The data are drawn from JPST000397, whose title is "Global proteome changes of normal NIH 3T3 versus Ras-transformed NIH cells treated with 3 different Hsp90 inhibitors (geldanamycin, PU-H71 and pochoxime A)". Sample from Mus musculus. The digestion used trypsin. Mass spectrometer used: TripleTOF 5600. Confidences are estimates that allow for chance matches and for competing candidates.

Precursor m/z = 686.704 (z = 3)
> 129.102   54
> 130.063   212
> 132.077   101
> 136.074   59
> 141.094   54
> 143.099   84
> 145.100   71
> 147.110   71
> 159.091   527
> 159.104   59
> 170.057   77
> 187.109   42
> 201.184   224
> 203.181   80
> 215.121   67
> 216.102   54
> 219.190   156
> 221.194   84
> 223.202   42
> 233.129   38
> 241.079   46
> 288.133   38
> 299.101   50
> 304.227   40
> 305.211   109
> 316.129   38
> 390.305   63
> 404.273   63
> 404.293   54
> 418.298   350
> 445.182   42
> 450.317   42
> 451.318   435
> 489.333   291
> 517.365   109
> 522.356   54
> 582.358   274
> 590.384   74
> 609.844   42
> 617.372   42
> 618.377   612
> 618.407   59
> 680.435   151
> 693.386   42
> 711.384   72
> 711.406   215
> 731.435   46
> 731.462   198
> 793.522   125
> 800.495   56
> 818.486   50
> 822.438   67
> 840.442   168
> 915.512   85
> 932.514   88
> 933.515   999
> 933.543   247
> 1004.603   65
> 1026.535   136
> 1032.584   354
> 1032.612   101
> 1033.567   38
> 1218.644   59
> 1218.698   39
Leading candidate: [iTRAQ8plex]-LAEISDVWEEMK[iTRAQ8plex] - high
Calculated mass: 2057.0965 Da
Intensity explained: 62%
Bond coverage: 11 of 11
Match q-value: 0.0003
Protein: Spectrin beta chain, non-erythrocytic 1 (Sptbn1, Q62261)
Protein positions: 1037-1048
Measured neutral mass: 2057.090 Da
Residues the ladder does not order: none
Annotation: 451.318 y1+, 582.358 y2+, 711.406 y3+, 840.442 y4+, 1026.535 y5+, 418.298 b1+, 489.333 b2+, 618.377 b3+, 731.462 b4+, 818.486 b5+, 933.515 b6+, 1032.584 b7+, 1218.644 b8+, 693.386 y3-H2O+, 822.438 y4-H2O+, 800.495 b5-H2O+, 915.512 b6-H2O+, 390.305 a1+, 590.384 a3+, 288.133 internal WE-CO, 316.129 internal WE, 159.091 immonium W, 305.211 cleaved tag